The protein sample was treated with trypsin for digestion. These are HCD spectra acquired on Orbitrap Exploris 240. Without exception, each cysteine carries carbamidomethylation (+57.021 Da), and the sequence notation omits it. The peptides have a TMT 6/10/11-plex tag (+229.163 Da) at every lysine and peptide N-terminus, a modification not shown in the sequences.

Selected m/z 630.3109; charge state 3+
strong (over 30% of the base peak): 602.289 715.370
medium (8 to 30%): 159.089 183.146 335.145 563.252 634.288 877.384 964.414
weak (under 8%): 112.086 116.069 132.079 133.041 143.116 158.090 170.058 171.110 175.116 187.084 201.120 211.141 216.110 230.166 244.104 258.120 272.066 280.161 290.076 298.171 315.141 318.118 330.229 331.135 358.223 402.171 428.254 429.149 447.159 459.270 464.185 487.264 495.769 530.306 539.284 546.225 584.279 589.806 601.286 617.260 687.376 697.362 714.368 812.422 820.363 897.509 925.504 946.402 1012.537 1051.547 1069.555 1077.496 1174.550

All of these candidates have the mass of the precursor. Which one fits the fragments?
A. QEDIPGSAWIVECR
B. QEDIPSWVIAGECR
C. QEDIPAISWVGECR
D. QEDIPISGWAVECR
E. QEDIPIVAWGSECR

D, which is QEDIPISGWAVECR.

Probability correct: 99%
Identified fragments:
112.086	immonium R-NH3
133.041	immonium C(cam)
143.116	int. AV-CO
158.090	y1-NH3
159.089	immonium W
171.110	int. AV
175.116	y1
183.146	int. IP-CO
201.120	int. IS
211.141	int. IP
216.110	int. GW-CO
230.166	whole tag
244.104	int. GW
258.120	int. WA
272.066	int. EC-H2O
280.161	int. PIS-H2O
290.076	int. EC
298.171	int. PIS
315.141	int. GWA
318.118	y2-NH3
330.229	a1
331.135	int. SGW
335.145	y2
358.223	b1
402.171	y6-NH3(2+)
447.159	y3-NH3
459.270	a2
464.185	y3
487.264	b2
546.225	y4-NH3
563.252	y4
584.279	b3-H2O
602.289	b3
617.260	y5-NH3
634.288	y5
687.376	a4
697.362	b4-H2O
715.370	b4
812.422	b5
820.363	y6
877.384	y7
897.509	a6
925.504	b6
946.402	y8-H2O
964.414	y8
1012.537	b7
1051.547	b8-H2O
1069.555	b8
1077.496	y9
1174.550	y10